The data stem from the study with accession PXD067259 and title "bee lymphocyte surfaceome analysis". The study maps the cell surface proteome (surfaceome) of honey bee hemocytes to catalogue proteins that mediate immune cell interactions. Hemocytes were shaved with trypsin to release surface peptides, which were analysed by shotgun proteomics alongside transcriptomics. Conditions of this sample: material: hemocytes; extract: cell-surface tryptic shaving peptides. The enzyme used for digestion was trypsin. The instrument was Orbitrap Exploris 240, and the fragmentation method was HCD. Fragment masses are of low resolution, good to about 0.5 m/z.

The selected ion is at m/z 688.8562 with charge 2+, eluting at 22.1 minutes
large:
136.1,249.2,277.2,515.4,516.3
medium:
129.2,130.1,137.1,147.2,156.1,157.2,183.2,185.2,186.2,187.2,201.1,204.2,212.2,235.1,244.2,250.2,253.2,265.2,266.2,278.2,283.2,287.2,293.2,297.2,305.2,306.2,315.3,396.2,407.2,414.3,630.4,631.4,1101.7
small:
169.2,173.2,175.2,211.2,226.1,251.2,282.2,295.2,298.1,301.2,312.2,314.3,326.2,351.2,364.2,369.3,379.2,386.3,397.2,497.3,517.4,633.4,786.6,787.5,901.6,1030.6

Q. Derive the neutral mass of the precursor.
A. 1375.698 Da, where the mass equals 2 times (m/z − 1.00728).

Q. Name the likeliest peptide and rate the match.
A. YLAENGVDPITGK
Conf.: very high, 99%
Next best: none

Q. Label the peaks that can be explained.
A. 129.2 (y(1)-H2O), 130.1 (y(1)-NH3), 147.2 (y(1)), 186.2 (y(2)-H2O), 204.2 (y(2)), 249.2 (a(2)), 277.2 (b(2)), 287.2 (y(3)-H2O), 305.2 (y(3)), 497.3 (y(5)-H2O), 515.4 (y(5)), 630.4 (y(6)), 786.6 (y(8))

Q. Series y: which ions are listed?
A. y1, y2, y3, y5, y6 and y8.